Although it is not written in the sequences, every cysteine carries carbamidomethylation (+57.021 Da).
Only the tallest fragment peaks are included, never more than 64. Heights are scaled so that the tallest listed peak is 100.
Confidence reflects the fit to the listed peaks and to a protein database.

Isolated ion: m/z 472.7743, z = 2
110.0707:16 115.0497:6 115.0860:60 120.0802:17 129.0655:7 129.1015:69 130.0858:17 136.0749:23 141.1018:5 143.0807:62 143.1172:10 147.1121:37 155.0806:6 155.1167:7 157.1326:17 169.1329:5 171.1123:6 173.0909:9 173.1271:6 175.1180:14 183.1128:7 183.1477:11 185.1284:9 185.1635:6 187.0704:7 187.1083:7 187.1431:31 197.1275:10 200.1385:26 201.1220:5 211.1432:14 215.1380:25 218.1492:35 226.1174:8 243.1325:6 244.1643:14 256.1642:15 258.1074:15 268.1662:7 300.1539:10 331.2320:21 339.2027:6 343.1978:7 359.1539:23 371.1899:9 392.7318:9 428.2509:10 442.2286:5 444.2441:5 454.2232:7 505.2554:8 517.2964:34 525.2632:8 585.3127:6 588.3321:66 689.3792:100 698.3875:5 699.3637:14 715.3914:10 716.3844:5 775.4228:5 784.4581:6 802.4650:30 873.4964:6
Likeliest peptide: AALTAGEIAK - confident
Chemical formula: C41H73N11O14
Theoretical neutral mass: 943.5338 Da
Precursor mass error: +0.2 ppm
Observed mass: 943.534 Da
Stretches of unproven order: G6-E7
Marked peaks:
110.0707 16 unknown
115.0497 6 unknown
115.0860 60 a2
120.0802 17 unknown
129.0655 7 internal AG
129.1015 69 y1-H2O
130.0858 17 y1-NH3
136.0749 23 unknown
141.1018 5 unknown
143.0807 62 b2
143.1172 10 unknown
147.1121 37 y1
155.0806 6 internal TA-H2O
155.1167 7 unknown
157.1326 17 internal AL-CO
169.1329 5 unknown
171.1123 6 unknown
173.0909 9 internal TA
173.1271 6 unknown
175.1180 14 unknown
183.1128 7 unknown
183.1477 11 unknown
185.1284 9 internal AL
185.1635 6 unknown
187.0704 7 internal GE
187.1083 7 unknown
187.1431 31 internal LT-CO
197.1275 10 internal LT-H2O
200.1385 26 y2-H2O
201.1220 5 y2-NH3
211.1432 14 unknown
215.1380 25 internal LT
218.1492 35 y2
226.1174 8 unknown
243.1325 6 internal EI
244.1643 14 unknown
256.1642 15 b3
258.1074 15 internal AGE
268.1662 7 unknown
300.1539 10 internal GEI
331.2320 21 y3
339.2027 6 b4-H2O
343.1978 7 internal LTAG
359.1539 23 internal TAGE
371.1899 9 internal AGEI
392.7318 9 y8-H2O++
428.2509 10 b5
442.2286 5 unknown
444.2441 5 unknown
454.2232 7 unknown
505.2554 8 unknown
517.2964 34 y5
525.2632 8 unknown
585.3127 6 unknown
588.3321 66 y6
689.3792 100 y7
698.3875 5 unknown
699.3637 14 unknown
715.3914 10 unknown
716.3844 5 unknown
775.4228 5 unknown
784.4581 6 y8-H2O
802.4650 30 y8
873.4964 6 y9

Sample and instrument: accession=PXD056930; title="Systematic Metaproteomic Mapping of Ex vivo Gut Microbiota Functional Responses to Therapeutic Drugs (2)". Recorded for this sample: organism: human gut metagenome; material: feces (ex vivo cultured gut microbiota). Proteins were proteolysed with trypsin. MS instrument: Orbitrap Exploris 480 | fragmentation: HCD.